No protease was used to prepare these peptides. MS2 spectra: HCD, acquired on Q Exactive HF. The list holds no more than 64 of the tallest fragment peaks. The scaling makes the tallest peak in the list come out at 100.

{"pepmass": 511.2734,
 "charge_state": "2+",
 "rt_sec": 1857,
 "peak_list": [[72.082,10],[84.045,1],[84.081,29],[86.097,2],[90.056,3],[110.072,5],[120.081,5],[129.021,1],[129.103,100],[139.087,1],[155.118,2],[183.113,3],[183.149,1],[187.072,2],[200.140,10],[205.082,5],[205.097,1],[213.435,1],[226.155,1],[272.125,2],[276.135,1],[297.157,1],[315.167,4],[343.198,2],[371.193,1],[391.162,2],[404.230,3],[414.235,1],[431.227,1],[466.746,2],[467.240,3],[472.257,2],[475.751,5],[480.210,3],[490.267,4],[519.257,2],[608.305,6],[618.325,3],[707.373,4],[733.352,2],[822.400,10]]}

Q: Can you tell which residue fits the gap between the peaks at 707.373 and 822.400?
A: Gap of 115.027 observed, consistent with residue mass 115.027 for aspartate (D).

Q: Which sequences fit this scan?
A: AKDVKFGADA
Confidence in the match: 99%

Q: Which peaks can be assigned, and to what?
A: immonium V = 72.082, immonium K-NH3 = 84.081, y1 = 90.056, immonium F = 120.081, b2-NH3 = 183.113, y2-H2O = 187.072, b2 = 200.140, y2 = 205.082, internal FGA = 276.135, b3-H2O = 297.157, b3 = 315.167, internal KDV = 343.198, internal FGAD = 391.162, internal KFGA = 404.230, b4 = 414.235, b9^2 = 466.746, y9-NH3^2 = 467.240, y9^2 = 475.751, y5 = 480.210, internal DVKF = 490.267, y6 = 608.305, y7 = 707.373, y8 = 822.400